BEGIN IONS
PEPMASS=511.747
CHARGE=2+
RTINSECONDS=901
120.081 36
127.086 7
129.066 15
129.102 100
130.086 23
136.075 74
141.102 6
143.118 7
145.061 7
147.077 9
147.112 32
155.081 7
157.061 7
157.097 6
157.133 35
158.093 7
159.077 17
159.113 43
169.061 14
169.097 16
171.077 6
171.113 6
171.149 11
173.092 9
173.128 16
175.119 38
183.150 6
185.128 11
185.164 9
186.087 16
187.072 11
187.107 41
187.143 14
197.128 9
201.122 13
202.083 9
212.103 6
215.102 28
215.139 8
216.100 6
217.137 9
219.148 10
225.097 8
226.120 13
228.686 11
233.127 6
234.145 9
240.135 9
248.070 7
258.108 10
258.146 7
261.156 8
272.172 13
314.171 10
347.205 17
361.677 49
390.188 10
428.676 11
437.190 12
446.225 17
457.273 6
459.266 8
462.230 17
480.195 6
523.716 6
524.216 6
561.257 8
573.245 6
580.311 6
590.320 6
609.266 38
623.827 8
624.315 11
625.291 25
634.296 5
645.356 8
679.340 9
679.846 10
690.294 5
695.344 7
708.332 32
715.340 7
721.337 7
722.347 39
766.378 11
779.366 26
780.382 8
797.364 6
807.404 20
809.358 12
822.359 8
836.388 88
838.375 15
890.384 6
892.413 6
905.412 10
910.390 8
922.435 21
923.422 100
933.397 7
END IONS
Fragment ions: y9 923.422; y8 836.388; Y immonium 136.075; y6^2 361.677; a2 159.113; b2 187.107; y6 722.347; y1 175.119; y7 779.366; y5 625.291; y4 462.230; y3 347.205; b2-H2O 169.097; b3-H2O 226.120; y9-H2O 905.412; y7^2 390.188; int SGG 202.083; y1-NH3 158.093; int GGP 212.103
Interpretation: VSGGPYDATR, probability 99%
PTMs: none; Chemical formula: C43H67N13O16; Calculated mass: 1021.4829 Da; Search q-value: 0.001; Residues whose order the peaks leave open: A8-T9

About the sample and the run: The protein sample was treated with trypsin for digestion. Mass spectrometer Q Exactive HF, fragmentation HCD.